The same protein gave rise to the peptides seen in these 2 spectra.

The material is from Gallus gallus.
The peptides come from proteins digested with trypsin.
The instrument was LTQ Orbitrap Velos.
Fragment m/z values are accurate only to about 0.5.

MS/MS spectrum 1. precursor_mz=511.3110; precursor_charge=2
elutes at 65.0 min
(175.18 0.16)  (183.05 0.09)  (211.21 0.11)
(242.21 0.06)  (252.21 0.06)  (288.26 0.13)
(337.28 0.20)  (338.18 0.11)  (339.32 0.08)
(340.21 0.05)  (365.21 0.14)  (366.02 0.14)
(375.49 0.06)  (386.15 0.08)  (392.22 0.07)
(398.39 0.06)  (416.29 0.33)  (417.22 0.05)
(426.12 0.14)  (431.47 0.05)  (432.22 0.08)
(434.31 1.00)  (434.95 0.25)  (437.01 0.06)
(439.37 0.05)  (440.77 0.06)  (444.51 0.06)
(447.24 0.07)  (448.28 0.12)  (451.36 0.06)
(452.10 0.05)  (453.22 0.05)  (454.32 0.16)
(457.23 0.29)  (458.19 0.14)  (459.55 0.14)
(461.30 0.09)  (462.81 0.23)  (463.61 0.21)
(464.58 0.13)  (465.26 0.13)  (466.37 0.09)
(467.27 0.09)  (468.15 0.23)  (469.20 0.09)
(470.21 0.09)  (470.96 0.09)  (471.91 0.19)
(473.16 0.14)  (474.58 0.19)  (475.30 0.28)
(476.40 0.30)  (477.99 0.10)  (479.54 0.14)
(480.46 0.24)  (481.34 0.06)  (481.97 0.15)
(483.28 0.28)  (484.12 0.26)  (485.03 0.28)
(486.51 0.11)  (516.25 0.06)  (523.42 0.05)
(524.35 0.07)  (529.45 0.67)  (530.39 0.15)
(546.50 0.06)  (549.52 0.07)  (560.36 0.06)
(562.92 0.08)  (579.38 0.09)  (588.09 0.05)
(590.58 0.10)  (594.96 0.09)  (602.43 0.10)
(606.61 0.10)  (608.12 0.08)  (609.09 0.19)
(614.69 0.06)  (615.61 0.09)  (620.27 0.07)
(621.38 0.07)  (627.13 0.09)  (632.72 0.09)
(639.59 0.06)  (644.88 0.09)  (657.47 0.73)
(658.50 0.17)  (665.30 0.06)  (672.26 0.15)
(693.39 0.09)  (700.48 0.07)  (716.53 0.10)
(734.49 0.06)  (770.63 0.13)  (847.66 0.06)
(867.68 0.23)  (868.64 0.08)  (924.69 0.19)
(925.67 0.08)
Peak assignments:
- 175.18: y1 +R
- 288.26: y2 +L
- 416.29: y3 +Q
- 529.45: y4 +L
- 657.47: y5 +Q
- 770.63: y6 +L
- 867.68: y7 +P
- 434.31: y7++
- 924.69: y8 +G
- 462.81: y8++
- 252.21: b3 +PGP
- 365.21: b4 +L
- 734.49: b7 +QLQ
- 847.66: b8 +L
- 398.39: y3-H2O
- 475.30: b5-H2O
- 476.40: b5-NH3
- 716.53: b7-H2O
- 417.22: y3 isotope
- 530.39: y4 isotope
- 658.50: y5 isotope
- 868.64: y7 isotope
- 925.67: y8 isotope
Best match: PGPLQLQLR
Estimated confidence: very strong, 99%

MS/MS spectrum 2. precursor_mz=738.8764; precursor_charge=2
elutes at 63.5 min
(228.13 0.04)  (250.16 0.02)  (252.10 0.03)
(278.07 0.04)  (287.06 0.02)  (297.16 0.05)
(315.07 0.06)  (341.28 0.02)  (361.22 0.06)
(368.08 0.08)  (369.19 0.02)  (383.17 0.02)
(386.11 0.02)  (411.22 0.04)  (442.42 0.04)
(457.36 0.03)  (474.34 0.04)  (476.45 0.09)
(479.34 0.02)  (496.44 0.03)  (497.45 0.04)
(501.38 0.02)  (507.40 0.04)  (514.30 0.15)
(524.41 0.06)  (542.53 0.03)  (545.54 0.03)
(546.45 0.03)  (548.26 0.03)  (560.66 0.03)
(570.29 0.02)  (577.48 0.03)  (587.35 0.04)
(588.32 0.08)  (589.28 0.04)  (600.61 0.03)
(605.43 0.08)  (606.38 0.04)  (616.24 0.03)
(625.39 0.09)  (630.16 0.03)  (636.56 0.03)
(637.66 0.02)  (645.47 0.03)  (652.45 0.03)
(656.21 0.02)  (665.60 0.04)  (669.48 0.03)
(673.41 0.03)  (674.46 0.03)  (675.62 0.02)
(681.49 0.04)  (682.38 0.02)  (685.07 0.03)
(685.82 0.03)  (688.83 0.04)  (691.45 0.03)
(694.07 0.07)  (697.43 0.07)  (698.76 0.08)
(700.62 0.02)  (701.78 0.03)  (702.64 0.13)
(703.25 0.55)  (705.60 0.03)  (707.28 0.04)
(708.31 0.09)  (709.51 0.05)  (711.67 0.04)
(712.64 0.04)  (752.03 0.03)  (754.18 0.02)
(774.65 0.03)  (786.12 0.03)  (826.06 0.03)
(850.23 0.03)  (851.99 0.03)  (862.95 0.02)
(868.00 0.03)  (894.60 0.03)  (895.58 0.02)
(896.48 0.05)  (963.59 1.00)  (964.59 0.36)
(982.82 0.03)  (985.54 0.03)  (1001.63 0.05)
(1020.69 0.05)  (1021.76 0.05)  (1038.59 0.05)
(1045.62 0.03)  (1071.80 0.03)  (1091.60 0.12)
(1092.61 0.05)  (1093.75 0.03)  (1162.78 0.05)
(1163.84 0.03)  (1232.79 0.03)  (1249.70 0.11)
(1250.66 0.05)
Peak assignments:
- 361.22: y3 +SVR
- 476.45: y4 +D
- 703.25: y6 +NL
- 963.59: y8 +PY
- 1091.60: y9 +Q
- 1249.70: y11 +SA
- 625.39: y11++
- 228.13: b2 +[Carbamidomethyl]-GL
- 514.30: b5 +SAQ
- 1001.63: b9
- 297.16: b3-H2O
- 368.08: b4-H2O
- 369.19: b4-H2O isotope
- 964.59: y8 isotope
- 1092.61: y9 isotope
- 1250.66: y11 isotope
Best match: [Carbamidomethyl]-GLSAQPYNLDSVR
Estimated confidence: strong, 85%

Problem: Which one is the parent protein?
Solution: Zona pellucida glycoprotein 1 (ZP1, A0A8V0Z7G6).

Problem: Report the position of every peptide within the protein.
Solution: GLSAQPYNLDSVR (705-717), PGPLQLQLR (813-821).

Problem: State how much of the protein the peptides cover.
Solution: 22 of 1100 residues, which is 2%.